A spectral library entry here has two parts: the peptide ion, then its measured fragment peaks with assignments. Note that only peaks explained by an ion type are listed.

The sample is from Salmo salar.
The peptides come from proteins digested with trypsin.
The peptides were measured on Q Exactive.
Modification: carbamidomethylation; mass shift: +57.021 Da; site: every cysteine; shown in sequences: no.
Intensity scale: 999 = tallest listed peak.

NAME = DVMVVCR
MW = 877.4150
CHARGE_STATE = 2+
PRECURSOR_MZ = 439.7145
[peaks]
175.119; 254 y1,
187.108; 999 a2,
203.121; 186 int(VM-CO),
215.102; 275 b2,
231.115; 94 int(VM),
318.122; 205 y2-NH3,
335.149; 98 y2,
346.143; 37 b3,
417.191; 102 y3-NH3,
434.217; 440 y3,
533.286; 490 y4,
664.326; 741 y5
Match confidence: firm

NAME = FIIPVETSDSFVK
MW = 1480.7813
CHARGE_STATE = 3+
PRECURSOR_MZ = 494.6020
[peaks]
197.128; 576 y3(2+),
233.164; 999 a2,
246.180; 408 y2,
261.159; 947 b2,
326.170; 269 int(PVE),
356.231; 80 b3-H2O,
374.243; 260 b3,
427.217; 56 int(PVET),
480.280; 474 y4,
545.772; 71 y10-H2O(2+),
570.366; 74 b5,
595.310; 212 y5,
682.338; 511 y6,
783.381; 375 y7,
894.420; 245 y8-H2O,
993.484; 166 y9-H2O
Match confidence: firm

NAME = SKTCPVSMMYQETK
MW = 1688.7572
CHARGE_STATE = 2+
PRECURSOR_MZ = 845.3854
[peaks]
216.134; 637 b2,
248.160; 299 y2,
262.086; 320 int(TC),
317.182; 98 b3,
357.158; 99 int(CPV),
359.192; 136 y3-H2O,
477.212; 171 b4,
668.320; 304 y5,
799.365; 310 y6,
930.407; 99 y7,
1017.440; 360 y8,
1213.566; 999 y10,
1373.573; 284 y11,
1474.641; 261 y12
Match confidence: firm

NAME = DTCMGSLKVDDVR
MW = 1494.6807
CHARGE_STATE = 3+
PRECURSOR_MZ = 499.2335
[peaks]
175.119; 244 y1,
183.112; 60 int(SL-H2O),
189.086; 191 a2,
201.123; 142 int(SL),
264.083; 52 int(CM-CO),
274.187; 999 y2,
292.078; 52 int(CM),
349.100; 30 int(CMG),
359.100; 64 b3-H2O,
366.206; 38 y6(2+),
389.213; 91 y3,
458.223; 36 int(KVDD),
494.773; 87 y9(2+),
504.243; 94 y4,
560.293; 74 y10(2+),
603.309; 281 y5,
640.307; 71 y11(2+),
731.403; 182 y6,
844.495; 66 y7,
988.545; 136 y9
Match confidence: firm

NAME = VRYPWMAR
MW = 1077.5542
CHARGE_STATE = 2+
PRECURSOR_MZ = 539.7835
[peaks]
158.092; 264 y1-NH3,
175.119; 909 y1,
239.150; 999 b2-NH3,
256.177; 339 b2,
284.140; 255 int(PW),
377.196; 136 y3,
419.241; 190 b3,
490.249; 74 y7(2+),
563.275; 183 y4,
660.329; 932 y5,
702.371; 333 b5,
805.415; 243 a6,
823.392; 753 y6,
833.411; 261 b6,
876.458; 265 a7,
904.447; 140 b7,
962.469; 164 y7-NH3
Match confidence: firm